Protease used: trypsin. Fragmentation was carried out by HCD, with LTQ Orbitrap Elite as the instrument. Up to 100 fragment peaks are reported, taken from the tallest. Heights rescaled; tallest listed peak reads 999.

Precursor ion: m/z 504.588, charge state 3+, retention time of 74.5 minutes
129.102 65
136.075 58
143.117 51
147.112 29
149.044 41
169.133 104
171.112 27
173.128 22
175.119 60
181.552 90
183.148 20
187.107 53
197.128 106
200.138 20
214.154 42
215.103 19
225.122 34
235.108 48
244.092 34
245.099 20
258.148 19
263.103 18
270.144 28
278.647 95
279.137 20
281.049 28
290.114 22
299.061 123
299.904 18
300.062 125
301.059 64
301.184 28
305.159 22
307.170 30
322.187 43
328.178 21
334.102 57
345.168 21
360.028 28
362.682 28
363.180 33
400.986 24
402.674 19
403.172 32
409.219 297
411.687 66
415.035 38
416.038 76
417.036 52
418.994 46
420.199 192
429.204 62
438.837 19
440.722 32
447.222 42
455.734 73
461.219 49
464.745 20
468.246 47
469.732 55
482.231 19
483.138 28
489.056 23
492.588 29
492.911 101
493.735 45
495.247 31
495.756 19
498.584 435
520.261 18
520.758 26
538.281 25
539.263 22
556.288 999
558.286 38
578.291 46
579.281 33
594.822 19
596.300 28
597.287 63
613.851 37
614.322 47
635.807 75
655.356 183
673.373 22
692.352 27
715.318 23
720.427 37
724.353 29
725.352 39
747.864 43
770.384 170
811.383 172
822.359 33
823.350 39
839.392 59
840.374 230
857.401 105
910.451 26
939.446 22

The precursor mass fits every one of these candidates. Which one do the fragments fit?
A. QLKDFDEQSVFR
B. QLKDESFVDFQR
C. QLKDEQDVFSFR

Candidate C, QLKDEQDVFSFR. Matched b and y fragment ions: 4 for A, 4 for B and 12 for C.

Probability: 99%
Peaks accounted for: y1 at 175.119, DV-CO internal at 187.107, a2 at 214.154, DV internal at 215.103, b2-NH3 at 225.122, FS internal at 235.108, QD internal at 244.092, y4(2+) at 278.647, y2-NH3 at 305.159, y2 at 322.187, y5(2+) at 328.178, b6-H2O(2+) at 362.682, b6-NH3(2+) at 363.180, y3 at 409.219, b7-H2O(2+) at 420.199, b7(2+) at 429.204, y7-H2O(2+) at 440.722, b4-NH3 at 468.246, b8-H2O(2+) at 469.732, precursor-H2O(3+) at 498.584, y4-H2O at 538.281, y4-NH3 at 539.263, y4 at 556.288, b5-H2O at 596.300, b5-NH3 at 597.287, y10(2+) at 635.807, y5 at 655.356, y11(2+) at 692.352, b6-NH3 at 725.352, y6 at 770.384, b7-H2O at 839.392, b7-NH3 at 840.374, b7 at 857.401, b8-NH3 at 939.446